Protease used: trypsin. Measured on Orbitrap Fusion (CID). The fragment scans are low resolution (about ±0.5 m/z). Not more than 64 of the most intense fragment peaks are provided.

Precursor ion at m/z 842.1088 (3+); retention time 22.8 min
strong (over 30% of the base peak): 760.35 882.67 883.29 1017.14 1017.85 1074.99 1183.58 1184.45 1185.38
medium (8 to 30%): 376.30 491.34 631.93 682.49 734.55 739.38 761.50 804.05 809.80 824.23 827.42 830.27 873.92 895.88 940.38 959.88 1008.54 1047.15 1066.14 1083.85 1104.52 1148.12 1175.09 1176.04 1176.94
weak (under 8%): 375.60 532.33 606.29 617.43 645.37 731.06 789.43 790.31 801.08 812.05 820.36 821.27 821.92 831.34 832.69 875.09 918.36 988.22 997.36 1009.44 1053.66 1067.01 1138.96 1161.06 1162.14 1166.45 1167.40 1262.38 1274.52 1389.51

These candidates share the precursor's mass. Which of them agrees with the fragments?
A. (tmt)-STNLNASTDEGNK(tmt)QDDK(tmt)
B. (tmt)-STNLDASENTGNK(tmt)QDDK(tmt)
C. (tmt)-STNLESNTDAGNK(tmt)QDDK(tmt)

(tmt)-STNLDASENTGNK(tmt)QDDK(tmt), option B.

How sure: 0.99
What each peak is: 376.30: y1 | 491.34: y2 | 532.33: b3 | 606.29: y3 | 617.43: a4 | 631.93: b10 2+ or y7 2+ | 645.37: b4 | 682.49: y8 2+ | 734.55: y4 | 739.38: y9 2+ | 760.35: b5 | 761.50: b5 13C | 804.05: y10 2+ | 882.67: y12 2+ | 895.88: b13 2+ | 918.36: b7 | 940.38: y13 2+ | 959.88: b14 2+ | 988.22: y14-H2O 2+ | 997.36: y14 2+ | 1008.54: b15-H2O 2+ | 1017.85: b15 2+ | 1066.14: b16-H2O 2+ | 1074.99: b16 2+ | 1104.52: y16 2+